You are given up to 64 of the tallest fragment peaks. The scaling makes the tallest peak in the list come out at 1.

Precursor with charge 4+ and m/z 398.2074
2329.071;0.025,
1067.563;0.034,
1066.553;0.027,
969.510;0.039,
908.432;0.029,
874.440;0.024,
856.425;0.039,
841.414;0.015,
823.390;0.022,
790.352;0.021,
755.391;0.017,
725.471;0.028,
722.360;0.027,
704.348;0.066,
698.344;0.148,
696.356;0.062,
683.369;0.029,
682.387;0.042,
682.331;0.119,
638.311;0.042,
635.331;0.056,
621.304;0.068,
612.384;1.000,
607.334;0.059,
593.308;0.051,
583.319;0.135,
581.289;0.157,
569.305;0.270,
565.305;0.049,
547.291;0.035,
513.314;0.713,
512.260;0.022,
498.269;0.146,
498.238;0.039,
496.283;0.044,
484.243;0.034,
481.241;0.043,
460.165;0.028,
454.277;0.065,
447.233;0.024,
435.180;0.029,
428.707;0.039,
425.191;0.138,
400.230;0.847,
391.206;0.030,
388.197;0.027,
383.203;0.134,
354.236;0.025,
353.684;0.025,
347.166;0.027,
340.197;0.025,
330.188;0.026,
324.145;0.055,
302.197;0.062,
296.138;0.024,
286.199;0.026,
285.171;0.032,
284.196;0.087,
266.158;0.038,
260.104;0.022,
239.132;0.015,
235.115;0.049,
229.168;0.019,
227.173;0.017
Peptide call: VTWHPLSADEGLHK
Probability correct: 0.90
Also possible: none in contention
Mods: none | Bond coverage: 7 of 13 | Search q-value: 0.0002 | Protein: Collagen alpha-1(XIV) chain (COL14A1, Q05707) | Location: 642-655 | Organism: Homo sapiens | Observed mass: 1588.800 Da
Peak identities:
2329.071;0.025 "unknown",
1067.563;0.034 "y10 iso1",
1066.553;0.027 "y10",
969.510;0.039 "y9",
908.432;0.029 "unknown",
874.440;0.024 "b8-H2O",
856.425;0.039 "y8",
841.414;0.015 "unknown",
823.390;0.022 "unknown",
790.352;0.021 "unknown",
755.391;0.017 "unknown",
725.471;0.028 "unknown",
722.360;0.027 "b13(2+)",
704.348;0.066 "unknown",
698.344;0.148 "y6",
696.356;0.062 "unknown",
683.369;0.029 "unknown",
682.387;0.042 "unknown",
682.331;0.119 "unknown",
638.311;0.042 "unknown",
635.331;0.056 "unknown",
621.304;0.068 "b5",
612.384;1.000 "unknown",
607.334;0.059 "unknown",
593.308;0.051 "y11-H2O(2+)",
583.319;0.135 "y5",
581.289;0.157 "unknown",
569.305;0.270 "unknown",
565.305;0.049 "y5-H2O",
547.291;0.035 "unknown",
513.314;0.713 "unknown",
512.260;0.022 "unknown",
498.269;0.146 "unknown",
498.238;0.039 "unknown",
496.283;0.044 "unknown",
484.243;0.034 "unknown",
481.241;0.043 "unknown",
460.165;0.028 "unknown",
454.277;0.065 "y4",
447.233;0.024 "unknown",
435.180;0.029 "unknown",
428.707;0.039 "y8(2+)",
425.191;0.138 "unknown",
400.230;0.847 "unknown",
391.206;0.030 "unknown",
388.197;0.027 "unknown",
383.203;0.134 "unknown",
354.236;0.025 "unknown",
353.684;0.025 "unknown",
347.166;0.027 "unknown",
340.197;0.025 "unknown",
330.188;0.026 "unknown",
324.145;0.055 "unknown",
302.197;0.062 "unknown",
296.138;0.024 "unknown",
286.199;0.026 "unknown",
285.171;0.032 "unknown",
284.196;0.087 "unknown",
266.158;0.038 "unknown",
260.104;0.022 "unknown",
239.132;0.015 "unknown",
235.115;0.049 "unknown",
229.168;0.019 "unknown",
227.173;0.017 "unknown"

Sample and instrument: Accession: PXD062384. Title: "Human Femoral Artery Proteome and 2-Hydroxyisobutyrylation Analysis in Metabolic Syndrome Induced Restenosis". The analysed material came from Homo sapiens. Enzymatic digestion was performed using trypsin. Acquired on timsTOF Pro. Multiply charged fragments may be listed at their singly charged m/z, since the data were charge-deconvoluted.